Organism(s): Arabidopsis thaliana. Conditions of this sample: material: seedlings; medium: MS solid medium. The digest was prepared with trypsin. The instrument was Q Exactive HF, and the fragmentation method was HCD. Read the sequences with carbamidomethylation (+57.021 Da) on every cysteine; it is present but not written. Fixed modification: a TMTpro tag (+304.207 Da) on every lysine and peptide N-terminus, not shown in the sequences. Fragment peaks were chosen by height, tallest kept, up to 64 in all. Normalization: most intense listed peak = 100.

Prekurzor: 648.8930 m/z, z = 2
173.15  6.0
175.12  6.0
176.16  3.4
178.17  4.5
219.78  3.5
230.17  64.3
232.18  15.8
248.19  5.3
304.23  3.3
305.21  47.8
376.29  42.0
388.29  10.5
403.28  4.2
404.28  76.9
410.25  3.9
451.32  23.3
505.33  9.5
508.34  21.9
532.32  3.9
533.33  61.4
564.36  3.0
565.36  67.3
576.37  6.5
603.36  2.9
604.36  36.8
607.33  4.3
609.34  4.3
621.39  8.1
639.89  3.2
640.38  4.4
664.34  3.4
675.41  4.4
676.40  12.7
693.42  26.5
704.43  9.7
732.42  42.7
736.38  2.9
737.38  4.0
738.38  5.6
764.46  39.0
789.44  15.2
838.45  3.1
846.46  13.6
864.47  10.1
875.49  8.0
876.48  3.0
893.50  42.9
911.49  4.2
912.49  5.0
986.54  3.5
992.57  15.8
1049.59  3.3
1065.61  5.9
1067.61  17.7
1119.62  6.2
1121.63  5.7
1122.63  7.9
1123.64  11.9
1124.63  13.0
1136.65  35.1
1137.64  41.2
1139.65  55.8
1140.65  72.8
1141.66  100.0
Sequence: VEAQGGK (very strong, 99%)
Elemental formula: C44[13C]14H99N11[15N]4O17
Error: +1.5 ppm
Intensity explained: 51%
Bonds covered: 6 of 6
Order not shown by the fragments: none
Labelled peaks: 305.21 intact tag | 376.29 a1 | 404.28 b1 | 451.32 y1 | 505.33 a2 | 508.34 y2 | 533.33 b2 | 565.36 y3 | 576.37 a3 | 604.36 b3 | 639.89 p-H2O++ | 640.38 p-NH3++ | 675.41 y4-H2O | 676.40 y4-NH3 | 693.42 y4 | 704.43 a4 | 732.42 b4 | 764.46 y5 | 789.44 b5 | 846.46 b6 | 875.49 y6-H2O | 876.48 y6-NH3 | 893.50 y6